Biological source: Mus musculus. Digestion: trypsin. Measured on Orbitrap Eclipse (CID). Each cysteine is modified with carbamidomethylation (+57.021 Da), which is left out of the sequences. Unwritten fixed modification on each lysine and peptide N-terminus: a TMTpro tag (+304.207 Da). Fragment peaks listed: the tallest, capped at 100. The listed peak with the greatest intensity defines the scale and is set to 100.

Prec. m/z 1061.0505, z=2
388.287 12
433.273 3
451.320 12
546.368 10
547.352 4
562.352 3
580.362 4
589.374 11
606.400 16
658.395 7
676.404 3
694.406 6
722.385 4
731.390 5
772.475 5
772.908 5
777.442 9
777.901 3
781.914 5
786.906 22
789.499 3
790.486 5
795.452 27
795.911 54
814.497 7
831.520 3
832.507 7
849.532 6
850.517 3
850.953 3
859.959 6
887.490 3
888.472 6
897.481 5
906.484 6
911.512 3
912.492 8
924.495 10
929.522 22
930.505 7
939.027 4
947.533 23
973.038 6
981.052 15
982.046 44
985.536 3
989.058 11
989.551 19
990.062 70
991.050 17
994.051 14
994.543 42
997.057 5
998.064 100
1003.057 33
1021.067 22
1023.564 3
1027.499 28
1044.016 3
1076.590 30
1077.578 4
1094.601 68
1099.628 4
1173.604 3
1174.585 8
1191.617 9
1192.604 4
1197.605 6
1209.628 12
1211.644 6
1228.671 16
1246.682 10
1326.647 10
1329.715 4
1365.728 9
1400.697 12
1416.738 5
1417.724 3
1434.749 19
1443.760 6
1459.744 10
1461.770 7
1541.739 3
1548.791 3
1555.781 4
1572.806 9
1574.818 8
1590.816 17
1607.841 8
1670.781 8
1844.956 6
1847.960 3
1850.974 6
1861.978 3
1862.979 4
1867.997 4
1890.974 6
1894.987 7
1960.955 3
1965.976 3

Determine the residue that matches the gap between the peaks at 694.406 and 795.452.
gap=101.046; residue=threonine (T); residue mass=101.048

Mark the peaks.
y1 +K = 451.32, y2 +E = 580.36, y3 +N = 694.41, y4 +T = 795.45, y5 +E = 924.50, y6 +V = 1023.56, y7 +A = 1094.60, y8 +D = 1209.63, y9 +R = 1365.73, b1 +Q = 433.27, b2 +R = 589.37, b5 +S[Phospho]RD = 1027.50, b7 +AV = 1197.61, b8 +E = 1326.65, b10 +TN = 1541.74, b11 +E = 1670.78, y2-H2O = 562.35, y4-H2O = 777.44, y5-H2O = 906.48, y7-H2O = 1076.59, y7-NH3 = 1077.58, y8-H2O = 1191.62, y8-NH3 = 1192.60, y10-H3PO4 = 1434.75, b3-H3PO4 = 658.40, b4-H3PO4 = 814.50, b5-H3PO4 = 929.52, b7-H3PO4 = 1099.63, b8-H3PO4 = 1228.67, b9-H3PO4 = 1329.72, b10-H3PO4 = 1443.76, b10-H3PO4 2+ = 722.39, b11-H3PO4 = 1572.81, b11-H3PO4 2+ = 786.91

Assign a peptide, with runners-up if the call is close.
QRS[Phospho]RDAVETNEK
Reliability: very high, 99%
Other candidates: none found

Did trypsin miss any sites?
2 missed: after R2 and R4.

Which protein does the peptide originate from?
B-TFIID TATA-box binding protein associated factor 1 (Btaf1, E9QAE3), residues 221 to 232.